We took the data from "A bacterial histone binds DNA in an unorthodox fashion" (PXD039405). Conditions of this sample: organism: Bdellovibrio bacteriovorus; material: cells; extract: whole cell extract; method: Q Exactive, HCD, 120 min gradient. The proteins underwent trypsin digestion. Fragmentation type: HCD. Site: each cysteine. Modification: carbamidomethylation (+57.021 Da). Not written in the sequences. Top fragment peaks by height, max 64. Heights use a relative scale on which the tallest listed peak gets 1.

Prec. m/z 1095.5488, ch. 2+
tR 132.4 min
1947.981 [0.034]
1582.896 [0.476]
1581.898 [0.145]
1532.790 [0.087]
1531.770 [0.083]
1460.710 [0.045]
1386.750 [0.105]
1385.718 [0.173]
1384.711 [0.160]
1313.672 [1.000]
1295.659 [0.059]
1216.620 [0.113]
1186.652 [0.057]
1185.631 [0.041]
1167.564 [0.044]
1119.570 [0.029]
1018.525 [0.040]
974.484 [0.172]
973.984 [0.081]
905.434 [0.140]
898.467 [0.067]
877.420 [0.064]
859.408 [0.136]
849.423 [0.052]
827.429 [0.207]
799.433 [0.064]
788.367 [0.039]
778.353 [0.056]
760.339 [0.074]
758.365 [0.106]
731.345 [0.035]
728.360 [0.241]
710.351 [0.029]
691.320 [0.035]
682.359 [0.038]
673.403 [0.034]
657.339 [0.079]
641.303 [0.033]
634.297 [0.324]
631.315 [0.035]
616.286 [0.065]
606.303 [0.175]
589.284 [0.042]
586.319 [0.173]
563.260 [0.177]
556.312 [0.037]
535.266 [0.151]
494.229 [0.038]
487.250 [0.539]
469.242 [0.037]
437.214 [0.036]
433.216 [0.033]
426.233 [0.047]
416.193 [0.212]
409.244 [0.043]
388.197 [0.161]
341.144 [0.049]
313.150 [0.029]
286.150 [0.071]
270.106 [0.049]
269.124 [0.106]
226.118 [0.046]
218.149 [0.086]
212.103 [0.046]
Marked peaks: 218.149 is y2 +AK | 487.250 is y5 +PGD | 586.319 is y6 +V | 758.365 is y8 +GD | 905.434 is y9 +F | 1018.525 is y10 +I | 1119.570 is y11 +T | 1216.620 is y12 +P | 1313.672 is y13 +P | 657.339 is y13++ | 1384.711 is y14 +A | 1531.770 is y15 +F | 973.984 is y20++ | 877.420 is b10 | 469.242 is y5-H2O | 1295.659 is y13-H2O | 226.118 is b3-H2O | 437.214 is b6-H2O | 641.303 is b8-H2O | 788.367 is b9-H2O | 859.408 is b10-H2O | 849.423 is a10 | 212.103 is internal PGG | 269.124 is internal PGGG | 270.106 is internal PGD | 341.144 is internal PGDA | 409.244 is internal PPTI | 416.193 is internal PGGGF | 556.312 is internal PPTIF | 563.260 is internal PGGGFF | 974.484 is y20++ iso1 | 1385.718 is y14 iso1
Match: GSVPGGGFFAPPTIFGDVPGDAK (confident)
PTMs: none
Calculated mass: 2189.0793 Da
Explained intensity: 58%
Cleavages seen: 12 of 22
Taxon: Bdellovibrio bacteriovorus
Neutral mass: 2189.083 Da
Order not shown by the fragments: G1-V3, P4-F8, G16-D17, P19-D21, A22-K23